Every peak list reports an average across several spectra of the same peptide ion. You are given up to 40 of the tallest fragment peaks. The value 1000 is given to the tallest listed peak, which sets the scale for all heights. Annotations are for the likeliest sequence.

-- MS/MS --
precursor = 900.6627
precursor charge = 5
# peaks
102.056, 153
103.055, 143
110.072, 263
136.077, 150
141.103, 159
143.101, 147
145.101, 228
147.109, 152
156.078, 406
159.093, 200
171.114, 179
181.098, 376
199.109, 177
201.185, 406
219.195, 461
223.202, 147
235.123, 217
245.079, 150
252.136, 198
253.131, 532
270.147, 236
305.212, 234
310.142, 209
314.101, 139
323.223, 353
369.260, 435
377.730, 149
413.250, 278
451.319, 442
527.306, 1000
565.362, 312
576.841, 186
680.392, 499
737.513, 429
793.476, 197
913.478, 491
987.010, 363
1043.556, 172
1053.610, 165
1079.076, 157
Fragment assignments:
680.392 → y_3
913.478 → b_10^2
451.319 → y_1
369.260 → b_1^2
737.513 → b_1
987.010 → b_11^2
565.362 → y_2
270.147 → int(PTA)
305.212 → intact tag
159.093 → imm(W)
252.136 → int(PTA-18)
793.476 → y_4
1043.556 → b_12^2
1079.076 → b_13^2
102.056 → imm(E)
Possible identities:
1. [iTRAQ8plex]-K[iTRAQ8plex]PVNSWTC[Carbamidomethyl]EDFLAVDESFQ[Deamidated]PTAVGFAEALN[Deamidated]NK[iTRAQ8plex] (35%)
2. [iTRAQ8plex]-K[iTRAQ8plex]PVN[Deamidated]SWTC[Carbamidomethyl]EDFLAVDESFQPTAVGFAEALN[Deamidated]NK[iTRAQ8plex] (30%)
3. [iTRAQ8plex]-K[iTRAQ8plex]PVNSWTC[Carbamidomethyl]EDFLAVDESFQPTAVGFAEALN[Deamidated]N[Deamidated]K[iTRAQ8plex] (10%)
4. [iTRAQ8plex]-K[iTRAQ8plex]PVNSWTC[Carbamidomethyl]EDFLAVDESFQ[Deamidated]PTAVGFAEALNN[Deamidated]K[iTRAQ8plex] (5%)
Species: Escherichia coli

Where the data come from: The sample derives from Escherichia coli. Frag. method: HCD.